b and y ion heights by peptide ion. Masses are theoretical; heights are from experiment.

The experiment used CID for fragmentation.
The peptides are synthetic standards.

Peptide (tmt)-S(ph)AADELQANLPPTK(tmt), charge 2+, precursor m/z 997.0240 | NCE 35
```
	376.276 <250> (y1)
	397.169 <20> (b1)
	468.206 <10> (b2)
	477.323 <30> (y2)
	485.300 <10> (y7^2)
	539.243 <20> (b3)
	574.376 <160> (y3)
	654.270 <110> (b4)
	670.393 <50> (y10^2)
	671.429 <1000> (y4)
	727.906 <30> (y11^2)
	763.425 <30> (y12^2)
	783.312 <70> (b5)
	784.513 <180> (y5)
	798.943 <70> (y13^2)
	896.396 <130> (b6)
	898.556 <260> (y6)
	969.593 <240> (y7)
	1024.455 <70> (b7)
	1095.492 <60> (b8)
	1097.652 <70> (y8)
	1209.535 <70> (b9)
	1210.736 <110> (y9)
	1322.619 <390> (b10)
	1339.778 <120> (y10)
	1419.672 <20> (b11)
	1454.805 <20> (y11)
	1525.842 <10> (y12)
	1596.879 <30> (y13)
	1617.772 <20> (b13)
```

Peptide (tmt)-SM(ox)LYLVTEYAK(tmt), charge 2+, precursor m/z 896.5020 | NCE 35
```
	317.202 <90> (b1)
	376.276 <910> (y1)
	447.313 <300> (y2)
	464.238 <130> (b2)
	526.813 <10> (y7^2)
	577.322 <290> (b3)
	610.376 <670> (y3)
	664.887 <10> (y9^2)
	738.404 <30> (y10^2)
	739.419 <290> (y4)
	740.385 <480> (b4)
	840.466 <1000> (y5)
	853.469 <510> (b5)
	939.535 <570> (y6)
	952.538 <490> (b6)
	1052.619 <480> (y7)
	1053.585 <370> (b7)
	1182.628 <290> (b8)
	1215.682 <320> (y8)
	1328.766 <140> (y9)
	1345.691 <110> (b9)
	1416.728 <260> (b10)
	1475.802 <60> (y10)
```

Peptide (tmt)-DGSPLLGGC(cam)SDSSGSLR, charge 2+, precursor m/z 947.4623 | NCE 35
```
	345.197 <260> (b1)
	402.219 <90> (b2)
	432.257 <40> (y4)
	489.251 <320> (b3)
	519.289 <30> (y5)
	586.303 <40> (b4)
	598.272 <10> (y12^2)
	606.321 <1000> (y6)
	699.387 <430> (b5)
	703.341 <40> (y14^2)
	721.348 <40> (y7)
	808.380 <70> (y8)
	812.472 <440> (b6)
	869.493 <160> (b7)
	926.514 <110> (b8)
	968.410 <50> (y9)
	1025.432 <170> (y10)
	1082.453 <620> (y11)
	1086.545 <60> (b9)
	1173.577 <30> (b10)
	1195.537 <300> (y12)
	1288.604 <830> (b11)
	1308.621 <40> (y13)
	1375.636 <30> (b12)
	1405.674 <480> (y14)
	1462.668 <30> (b13)
	1492.706 <50> (y15)
	1519.690 <30> (b14)
	1549.728 <380> (y16)
	1606.722 <20> (b15)
	1719.806 <50> (b16)
```

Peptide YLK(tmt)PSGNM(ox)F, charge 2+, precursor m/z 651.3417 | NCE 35
```
	277.155 <10> (b2)
	313.122 <30> (y2)
	427.165 <10> (y3)
	484.186 <40> (y4)
	495.285 <20> (b7^2)
	513.268 <310> (y7^2)
	568.802 <360> (b8^2)
	569.810 <160> (y8^2)
	571.218 <20> (y5)
	634.413 <1000> (b3)
	668.271 <790> (y6)
	818.497 <40> (b5)
	875.519 <30> (b6)
	989.562 <50> (b7)
	1025.529 <60> (y7)
```

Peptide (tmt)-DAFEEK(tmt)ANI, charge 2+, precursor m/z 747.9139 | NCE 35
```
	345.197 <190> (b1)
	416.234 <80> (b2)
	563.303 <80> (b3)
	575.819 <40> (y8^2)
	589.827 <240> (b6^2)
	625.345 <290> (b7^2)
	674.440 <150> (y4)
	682.367 <1000> (b8^2)
	692.345 <190> (b4)
	803.482 <150> (y5)
	821.388 <140> (b5)
	932.525 <120> (y6)
	1079.593 <110> (y7)
	1150.631 <250> (y8)
	1249.683 <10> (b7)
```

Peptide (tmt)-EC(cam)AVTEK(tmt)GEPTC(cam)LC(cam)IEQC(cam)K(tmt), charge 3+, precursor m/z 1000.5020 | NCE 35
```
	359.213 <60> (b1)
	376.276 <100> (y1)
	519.243 <80> (b2)
	536.306 <120> (y2)
	590.281 <130> (b3)
	638.852 <160> (b7^2)
	664.365 <200> (y3)
	667.363 <170> (b8^2)
	689.349 <150> (b4)
	731.884 <1000> (b9^2)
	769.372 <90> (y10^2)
	780.411 <60> (b10^2)
	790.397 <70> (b5)
	793.408 <280> (y4)
	830.934 <70> (b11^2)
	862.404 <20> (y12^2)
	906.492 <160> (y5)
	910.950 <100> (b12^2)
	919.439 <160> (b6)
	967.492 <170> (b13^2)
	1041.033 <240> (y13^2)
	1047.507 <230> (b14^2)
	1066.522 <230> (y6)
	1104.049 <140> (b15^2)
	1105.555 <110> (y14^2)
	1156.078 <200> (y15^2)
	1168.570 <280> (b16^2)
	1179.606 <130> (y7)
	1205.613 <80> (y16^2)
	1232.600 <130> (b17^2)
	1241.131 <80> (y17^2)
	1276.697 <70> (b7)
	1312.615 <50> (b18^2)
	1321.147 <160> (y18^2)
	1333.719 <30> (b8)
	1339.637 <90> (y8)
	1440.685 <20> (y9)
	1462.761 <200> (b9)
	1537.737 <370> (y10)
	1666.780 <10> (y11)
	1723.802 <60> (y12)
	1933.976 <10> (b13)
```

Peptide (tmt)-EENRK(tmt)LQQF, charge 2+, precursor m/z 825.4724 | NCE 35
```
	359.213 <90> (b1)
	488.255 <180> (b2)
	524.827 <20> (y6^2)
	535.287 <10> (y4)
	558.332 <90> (b5^2)
	581.848 <400> (y7^2)
	602.298 <70> (b3)
	614.874 <150> (b6^2)
	646.370 <430> (y8^2)
	678.904 <680> (b7^2)
	742.933 <1000> (b8^2)
	758.399 <100> (b4)
	892.545 <150> (y5)
	1048.646 <50> (y6)
	1115.657 <30> (b5)
	1162.689 <190> (y7)
	1228.741 <70> (b6)
	1291.732 <70> (y8)
	1356.800 <40> (b7)
```

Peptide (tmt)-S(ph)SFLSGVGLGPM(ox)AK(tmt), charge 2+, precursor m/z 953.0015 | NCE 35
```
	376.276 <300> (y1)
	397.169 <120> (b1)
	447.313 <130> (y2)
	459.768 <20> (y7^2)
	484.201 <10> (b2)
	631.269 <150> (b3)
	637.871 <20> (y11^2)
	691.401 <340> (y4)
	711.405 <20> (y12^2)
	744.353 <380> (b4)
	748.422 <690> (y5)
	831.385 <100> (b5)
	861.507 <290> (y6)
	888.407 <300> (b6)
	918.528 <1000> (y7)
	987.475 <550> (b7)
	1017.596 <220> (y8)
	1044.496 <150> (b8)
	1074.618 <360> (y9)
	1157.581 <570> (b9)
	1161.650 <500> (y10)
	1214.602 <220> (b10)
	1274.734 <160> (y11)
	1311.655 <30> (b11)
	1421.802 <70> (y12)
	1458.690 <30> (b12)
	1508.834 <230> (y13)
	1529.727 <100> (b13)
```

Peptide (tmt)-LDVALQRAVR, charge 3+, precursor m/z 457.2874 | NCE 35
```
	175.119 <390> (y1)
	274.187 <50> (y2)
	315.196 <250> (y5^2)
	343.254 <400> (b1)
	345.224 <220> (y3)
	371.738 <80> (y6^2)
	407.256 <70> (y7^2)
	501.326 <30> (y4)
	513.319 <280> (b7^2)
	514.304 <220> (y9^2)
	548.837 <440> (b8^2)
	557.350 <300> (b3)
	598.372 <1000> (b9^2)
	628.387 <580> (b4)
	629.384 <430> (y5)
	741.471 <120> (b5)
	742.468 <90> (y6)
	869.529 <10> (b6)
```

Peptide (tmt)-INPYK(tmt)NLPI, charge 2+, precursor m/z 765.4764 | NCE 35
```
	229.155 <10> (y2)
	343.254 <80> (b1)
	456.282 <50> (y4)
	457.297 <60> (b2)
	537.839 <40> (b5^2)
	594.861 <340> (b6^2)
	651.403 <590> (b7^2)
	699.929 <1000> (b8^2)
	717.413 <40> (b4)
	813.540 <10> (y5)
	1073.656 <70> (y7)
	1074.671 <30> (b5)
	1187.699 <60> (y8)
	1188.714 <30> (b6)
	1301.798 <30> (b7)
```

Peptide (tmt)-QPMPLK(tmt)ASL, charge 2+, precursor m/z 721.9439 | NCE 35
```
	358.229 <580> (b1)
	429.287 <50> (y6^2)
	455.282 <30> (b2)
	543.333 <30> (y8^2)
	577.362 <260> (b6^2)
	586.322 <150> (b3)
	612.881 <210> (b7^2)
	647.429 <80> (y4)
	656.397 <220> (b8^2)
	683.375 <10> (b4)
	760.513 <10> (y5)
	796.459 <80> (b5)
	857.566 <300> (y6)
	988.606 <30> (y7)
	1085.659 <1000> (y8)
```

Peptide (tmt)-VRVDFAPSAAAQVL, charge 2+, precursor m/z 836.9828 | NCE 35
```
	551.316 <10> (b8^2)
	572.340 <70> (y6)
	586.835 <50> (b9^2)
	622.353 <120> (b10^2)
	657.872 <120> (b11^2)
	672.867 <20> (y13^2)
	699.435 <110> (b4)
	721.901 <1000> (b12^2)
	756.425 <40> (y8)
	771.435 <530> (b13^2)
	827.462 <20> (y9)
	846.503 <20> (b5)
	917.541 <100> (b6)
	974.531 <10> (y10)
	1101.625 <10> (b8)
	1172.662 <30> (b9)
	1243.700 <40> (b10)
	1314.737 <60> (b11)
	1442.795 <20> (b12)
```

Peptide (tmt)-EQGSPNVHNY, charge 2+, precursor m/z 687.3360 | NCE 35
```
	296.124 <50> (y2)
	415.693 <20> (y7^2)
	433.183 <320> (y3)
	487.271 <10> (b2)
	508.233 <20> (y9^2)
	532.251 <50> (y4)
	539.778 <890> (b8^2)
	544.293 <10> (b3)
	596.799 <900> (b9^2)
	631.325 <110> (b4)
	646.294 <30> (y5)
	728.378 <10> (b5)
	743.347 <40> (y6)
	842.421 <220> (b6)
	941.489 <1000> (b7)
	1078.548 <100> (b8)
```